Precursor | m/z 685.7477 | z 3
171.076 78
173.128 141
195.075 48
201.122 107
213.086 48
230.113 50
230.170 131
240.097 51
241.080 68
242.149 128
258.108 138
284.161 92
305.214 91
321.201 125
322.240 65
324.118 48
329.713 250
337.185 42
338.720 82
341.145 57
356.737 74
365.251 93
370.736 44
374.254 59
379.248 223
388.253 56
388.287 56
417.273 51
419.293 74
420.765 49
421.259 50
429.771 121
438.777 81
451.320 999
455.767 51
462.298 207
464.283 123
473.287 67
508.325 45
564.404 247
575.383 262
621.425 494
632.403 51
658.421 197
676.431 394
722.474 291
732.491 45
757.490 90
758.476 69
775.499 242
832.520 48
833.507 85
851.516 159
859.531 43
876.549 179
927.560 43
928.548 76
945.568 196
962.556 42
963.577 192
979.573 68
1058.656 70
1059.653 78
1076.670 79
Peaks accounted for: 173.13 is internal TV-CO, 201.12 is internal TV, 230.11 is internal QE-CO, 240.10 is internal QE-H2O, 242.15 is internal LQ, 258.11 is internal QE, 305.21 is cleaved tag, 329.71 is b3-H2O++, 338.72 is b3++, 379.25 is b4-H2O++, 388.25 is b4++, 429.77 is b5-H2O++, 438.78 is b5++, 451.32 is y1+, 462.30 is b1+, 473.29 is b6-H2O++, 564.40 is y2+, 575.38 is b2+, 621.43 is y3+, 658.42 is b3-H2O+, 676.43 is b3+, 722.47 is y4+, 757.49 is b4-H2O+, 758.48 is b4-NH3+, 775.50 is b4+, 833.51 is y5-H2O+, 851.52 is y5+, 876.55 is b5+, 945.57 is b6-H2O+, 962.56 is y6-NH3+, 963.58 is b6+, 979.57 is y6+, 1058.66 is b7-H2O+, 1059.65 is b7-H2O+ 13C, 1076.67 is b7+
Candidate: (tmtpro)-R(cit)LTVTSLQETGLK(tmtpro)
Confidence: fairly high
Other contenders: -
Modifications: a TMTpro tag on the N-terminus, citrullination on R1 and a TMTpro tag on K13
Calculated mass: 2054.2233 Da
Precursor mass error: -1.0 ppm
Share of listed intensity explained: 77%
Order taken from the database: none

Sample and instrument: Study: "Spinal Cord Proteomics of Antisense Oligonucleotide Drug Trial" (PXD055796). Species sampled: Homo sapiens. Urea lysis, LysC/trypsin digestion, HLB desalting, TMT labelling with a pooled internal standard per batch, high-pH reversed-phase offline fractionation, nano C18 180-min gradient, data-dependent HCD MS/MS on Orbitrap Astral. The sample: run type: fraction series; material: spinal cord tissue; extract: high-pH reversed-phase peptide fraction; fraction: 06. Digested with trypsin. Spectra were acquired by HCD fragmentation; the instrument was Orbitrap Astral.